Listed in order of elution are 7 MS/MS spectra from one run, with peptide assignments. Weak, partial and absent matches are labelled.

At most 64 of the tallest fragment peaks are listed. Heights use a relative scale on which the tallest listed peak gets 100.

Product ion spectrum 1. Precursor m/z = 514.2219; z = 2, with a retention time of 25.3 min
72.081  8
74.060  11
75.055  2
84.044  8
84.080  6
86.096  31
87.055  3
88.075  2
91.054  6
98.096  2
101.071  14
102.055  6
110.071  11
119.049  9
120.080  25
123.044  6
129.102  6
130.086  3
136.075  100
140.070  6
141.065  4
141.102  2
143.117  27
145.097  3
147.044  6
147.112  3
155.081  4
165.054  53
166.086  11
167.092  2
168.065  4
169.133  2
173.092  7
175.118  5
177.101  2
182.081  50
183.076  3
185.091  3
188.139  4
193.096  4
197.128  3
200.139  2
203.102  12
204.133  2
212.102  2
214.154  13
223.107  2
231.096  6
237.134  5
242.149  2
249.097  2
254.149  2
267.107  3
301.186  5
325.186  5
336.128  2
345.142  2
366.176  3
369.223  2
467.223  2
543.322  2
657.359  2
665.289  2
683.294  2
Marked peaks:
182.081  y1
345.142  y2
231.096  b2
467.223  b4
683.294  b6
665.289  b6-H2O
74.060  a1
203.102  a2
366.176  int EVH
72.081  immonium V
84.044  immonium E-H2O
102.055  immonium E
110.071  immonium H
136.075  immonium Y
Call: TEVHESYY, 45%; anything else, 55%

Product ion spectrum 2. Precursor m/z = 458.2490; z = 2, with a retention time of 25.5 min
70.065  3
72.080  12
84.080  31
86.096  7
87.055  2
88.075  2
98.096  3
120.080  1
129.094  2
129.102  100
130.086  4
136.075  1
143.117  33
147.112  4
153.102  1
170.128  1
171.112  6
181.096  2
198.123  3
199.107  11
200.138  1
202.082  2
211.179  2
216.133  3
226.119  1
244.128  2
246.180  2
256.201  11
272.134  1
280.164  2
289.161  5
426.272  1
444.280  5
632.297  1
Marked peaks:
289.161  y2
632.297  y5
171.112  b1
272.134  y2-NH3
143.117  a1
256.201  a2
72.080  immonium V
86.096  immonium L/I
87.055  immonium N
Call: [Carbamidomethyl]-LLEVDNR, 35%; anything else, 65%

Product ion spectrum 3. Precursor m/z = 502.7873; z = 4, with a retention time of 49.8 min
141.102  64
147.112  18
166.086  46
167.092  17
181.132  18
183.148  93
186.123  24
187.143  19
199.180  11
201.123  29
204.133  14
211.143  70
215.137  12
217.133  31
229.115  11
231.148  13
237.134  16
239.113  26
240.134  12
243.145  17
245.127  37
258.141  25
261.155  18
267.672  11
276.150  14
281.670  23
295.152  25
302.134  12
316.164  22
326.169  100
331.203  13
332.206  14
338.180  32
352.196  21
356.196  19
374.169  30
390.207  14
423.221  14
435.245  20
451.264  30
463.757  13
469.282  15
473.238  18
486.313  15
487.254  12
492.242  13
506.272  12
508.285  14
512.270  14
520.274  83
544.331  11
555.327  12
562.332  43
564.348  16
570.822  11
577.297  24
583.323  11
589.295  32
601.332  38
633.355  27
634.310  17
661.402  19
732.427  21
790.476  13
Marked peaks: no ion series assigned
Call: unidentified

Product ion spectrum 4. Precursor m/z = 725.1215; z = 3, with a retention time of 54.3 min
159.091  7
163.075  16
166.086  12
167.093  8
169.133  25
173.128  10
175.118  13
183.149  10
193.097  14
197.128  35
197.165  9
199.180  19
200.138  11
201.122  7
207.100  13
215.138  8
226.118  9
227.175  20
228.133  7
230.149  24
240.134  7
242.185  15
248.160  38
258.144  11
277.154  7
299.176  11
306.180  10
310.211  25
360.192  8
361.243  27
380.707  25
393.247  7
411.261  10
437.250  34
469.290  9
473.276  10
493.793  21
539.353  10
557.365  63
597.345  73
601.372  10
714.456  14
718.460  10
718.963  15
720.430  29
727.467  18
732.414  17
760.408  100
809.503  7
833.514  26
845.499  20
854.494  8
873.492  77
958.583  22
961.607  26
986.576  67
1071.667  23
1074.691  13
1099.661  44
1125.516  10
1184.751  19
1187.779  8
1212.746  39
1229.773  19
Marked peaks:
248.160  y2
361.243  y3
557.365  y5
720.430  y6
833.514  y7
961.607  y8
1074.691  y9
1187.779  y10
469.290  b4
597.345  b5
299.176  b5++
760.408  b6
380.707  b6++
873.492  b7
437.250  b7++
986.576  b8
493.793  b8++
1099.661  b9
1212.746  b10
727.467  b12++
230.149  y2-H2O
539.353  y5-H2O
718.460  b12-H2O++
732.414  a6
845.499  a7
958.583  a8
1071.667  a9
1184.751  a10
169.133  int PV-CO
197.128  int PV
199.180  int LL-CO
215.138  int LT
227.175  int LL
242.185  int LK
277.154  int YL
310.211  int PVL
360.192  int YPV
411.261  int PVLT
473.276  int LYPV
718.963  b12-H2O++ 13C
Call: [Carbamidomethyl]-RALAQYLLLLKLYPVLTK, 60%; anything else, 40%

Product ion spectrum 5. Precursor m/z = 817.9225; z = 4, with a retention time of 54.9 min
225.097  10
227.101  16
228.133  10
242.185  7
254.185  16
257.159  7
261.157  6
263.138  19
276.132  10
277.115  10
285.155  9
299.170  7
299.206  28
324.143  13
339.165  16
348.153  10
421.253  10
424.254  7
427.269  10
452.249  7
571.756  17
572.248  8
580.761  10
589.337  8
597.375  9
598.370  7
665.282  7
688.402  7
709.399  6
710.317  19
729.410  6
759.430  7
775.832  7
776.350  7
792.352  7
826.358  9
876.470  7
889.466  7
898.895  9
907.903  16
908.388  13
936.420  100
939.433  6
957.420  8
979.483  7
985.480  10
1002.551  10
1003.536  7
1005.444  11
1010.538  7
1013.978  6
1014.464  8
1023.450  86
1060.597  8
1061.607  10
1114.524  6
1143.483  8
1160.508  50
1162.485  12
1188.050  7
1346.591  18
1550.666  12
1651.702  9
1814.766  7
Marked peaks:
421.253  y3
710.317  y5
936.420  y7
1023.450  y8
1160.508  y9
580.761  y9++
1346.591  y10
1550.666  y12
775.832  y12++
1651.702  y13
826.358  y13++
1814.766  y14
907.903  y14++
957.420  y15++
1013.978  y16++
299.206  b2
427.269  b3
597.375  b5
257.159  y2-NH3
1005.444  y8-H2O
1143.483  y9-NH3
571.756  y9-H2O++
572.248  y9-NH3++
665.282  y10-NH3++
898.895  y14-H2O++
225.097  int HS
227.101  int PE
228.133  int GLG
242.185  int LK
263.138  int VY
277.115  int EF
299.170  int QGL
324.143  int WH
348.153  int FAE
Call: [Carbamidomethyl]-IKQGLGLKFAELVYTGFWHSPEC[Carbamidomethyl]EFVR, 65%; anything else, 35%

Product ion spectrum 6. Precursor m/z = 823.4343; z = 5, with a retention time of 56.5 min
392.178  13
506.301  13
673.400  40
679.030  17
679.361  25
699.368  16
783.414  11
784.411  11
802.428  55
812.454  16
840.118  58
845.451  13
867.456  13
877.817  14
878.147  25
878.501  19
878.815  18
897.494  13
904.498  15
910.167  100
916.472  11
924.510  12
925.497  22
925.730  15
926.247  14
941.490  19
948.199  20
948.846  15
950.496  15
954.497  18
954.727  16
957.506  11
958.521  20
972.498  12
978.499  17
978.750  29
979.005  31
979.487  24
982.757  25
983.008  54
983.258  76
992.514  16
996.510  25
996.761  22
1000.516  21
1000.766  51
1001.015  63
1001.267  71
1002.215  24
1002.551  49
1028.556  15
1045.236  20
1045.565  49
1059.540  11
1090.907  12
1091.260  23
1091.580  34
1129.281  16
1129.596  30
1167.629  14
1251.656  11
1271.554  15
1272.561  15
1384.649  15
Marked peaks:
673.400  y6
845.451  y8
958.521  y9
679.030  y18+++
783.414  y21+++
802.428  y22+++
840.118  y23+++
877.817  y24+++
910.167  y25+++
1002.215  y27+++
1045.236  y28+++
1090.907  y29+++
1271.554  b11
1384.649  b12
941.490  y9-NH3
679.361  y18+++ 13C
878.147  y24+++ 13C
1002.551  y27+++ 13C
1045.565  y28+++ 13C
1272.561  b11 13C
Call: IANDNSLNHEYLPILGLAEFRSC[Carbamidomethyl]ASRLVLGDNSLAIR selected as M+1, 90%
Formula: C179H291N53O56S
Matched intensity: 37%
Bond coverage: 13 of 36

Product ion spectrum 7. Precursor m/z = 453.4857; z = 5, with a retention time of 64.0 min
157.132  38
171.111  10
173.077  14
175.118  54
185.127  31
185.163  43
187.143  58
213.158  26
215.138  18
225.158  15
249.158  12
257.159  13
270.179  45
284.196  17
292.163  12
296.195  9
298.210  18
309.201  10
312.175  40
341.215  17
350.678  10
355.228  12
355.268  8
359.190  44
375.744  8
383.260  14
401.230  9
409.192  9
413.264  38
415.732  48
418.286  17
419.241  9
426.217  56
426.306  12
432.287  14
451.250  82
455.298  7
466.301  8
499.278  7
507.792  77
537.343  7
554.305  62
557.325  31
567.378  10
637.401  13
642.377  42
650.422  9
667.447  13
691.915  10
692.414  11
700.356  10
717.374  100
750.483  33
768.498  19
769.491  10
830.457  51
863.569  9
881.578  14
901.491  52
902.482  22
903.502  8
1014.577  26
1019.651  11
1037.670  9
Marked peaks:
175.118  y1
312.175  y2
426.217  y3
717.374  y5
359.190  y5++
830.457  y6
415.732  y6++
901.491  y7
451.250  y7++
1014.577  y8
507.792  y8++
557.325  y9++
642.377  y11++
691.915  y12++
257.159  b2
667.447  b6
768.498  b7
881.578  b8
1037.670  b10
409.192  y3-NH3
350.678  y5-NH3++
499.278  y8-NH3++
466.301  b4-NH3
650.422  b6-NH3
750.483  b7-H2O
375.744  b7-H2O++
863.569  b8-H2O
432.287  b8-H2O++
1019.651  b10-H2O
157.132  int LA-CO
171.111  int GL
185.127  int LA
185.163  int LV-CO
187.143  int LT-CO
213.158  int LV
215.138  int LT
270.179  int LVG
284.196  int VLA
292.163  int YK
298.210  int LLA
355.268  int KLL
383.260  int LVGL
426.306  int KLLA
692.414  y12++ 13C
Call: [Carbamidomethyl]-AKLLALTLVGLVLALYKNHR, 65%; anything else, 35%

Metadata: Sample conditions: genotype: wild type. The digest was prepared with trypsin. Fragmented by HCD.